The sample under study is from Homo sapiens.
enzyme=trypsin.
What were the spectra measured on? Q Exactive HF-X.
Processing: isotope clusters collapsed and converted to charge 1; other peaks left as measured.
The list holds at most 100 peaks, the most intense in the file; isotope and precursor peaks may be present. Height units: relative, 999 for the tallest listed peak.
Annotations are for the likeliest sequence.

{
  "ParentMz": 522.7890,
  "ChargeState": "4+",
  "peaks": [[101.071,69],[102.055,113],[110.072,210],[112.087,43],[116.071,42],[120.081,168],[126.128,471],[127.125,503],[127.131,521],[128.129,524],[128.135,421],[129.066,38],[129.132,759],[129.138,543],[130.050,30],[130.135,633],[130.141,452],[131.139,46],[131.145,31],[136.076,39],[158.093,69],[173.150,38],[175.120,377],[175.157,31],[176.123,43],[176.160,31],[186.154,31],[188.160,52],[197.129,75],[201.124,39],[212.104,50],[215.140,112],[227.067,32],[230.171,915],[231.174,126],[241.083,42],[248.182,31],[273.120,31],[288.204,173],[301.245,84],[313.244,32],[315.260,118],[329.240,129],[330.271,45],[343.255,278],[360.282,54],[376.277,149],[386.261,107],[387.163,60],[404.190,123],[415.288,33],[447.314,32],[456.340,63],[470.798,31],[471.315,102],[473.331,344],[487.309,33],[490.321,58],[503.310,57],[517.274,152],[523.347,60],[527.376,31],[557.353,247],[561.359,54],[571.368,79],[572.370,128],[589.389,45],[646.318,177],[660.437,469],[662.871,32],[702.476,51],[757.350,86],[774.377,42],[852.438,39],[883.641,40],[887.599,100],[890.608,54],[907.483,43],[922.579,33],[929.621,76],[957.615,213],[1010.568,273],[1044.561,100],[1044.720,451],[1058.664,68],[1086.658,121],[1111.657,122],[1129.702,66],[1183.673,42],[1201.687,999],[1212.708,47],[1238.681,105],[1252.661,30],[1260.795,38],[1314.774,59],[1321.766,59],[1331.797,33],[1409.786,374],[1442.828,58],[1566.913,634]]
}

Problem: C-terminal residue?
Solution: Arginine, i.e. R.

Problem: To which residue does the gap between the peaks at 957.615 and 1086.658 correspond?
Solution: The spacing comes out at 129.043. That corresponds to glutamate (E), residue mass 129.043.

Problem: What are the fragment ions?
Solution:
mz,ion
175.12,y1
404.19,y3
517.27,y4
646.32,y5
774.38,y6
343.26,b1
471.32,b2
957.62,b4
1086.66,b5
1201.69,b6
1314.77,b7
1442.83,b8
158.09,y1-NH3
273.12,y2-NH3
387.16,y3-NH3
757.35,y6-NH3
470.80,b4-NH3²⁺
1183.67,b6-H2O
315.26,a1
929.62,a4
1058.66,a5
101.07,imm(Q)
102.06,imm(E)
112.09,imm(R-NH3)
230.17,tag ion
126.13,tag reporter
127.13,tag reporter
127.13,tag reporter
128.13,tag reporter
128.14,tag reporter
129.13,tag reporter
129.14,tag reporter
130.14,tag reporter
130.14,tag reporter
131.14,tag reporter
131.15,tag reporter
176.12,y1+i
231.17,tag ion+i

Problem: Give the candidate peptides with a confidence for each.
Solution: (+229.16)-LQEK(+229.16)EDLQELNDR
Confidence: 0.99

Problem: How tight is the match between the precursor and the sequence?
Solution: With a calculated m/z of 522.7889, the error comes to +0.2 ppm.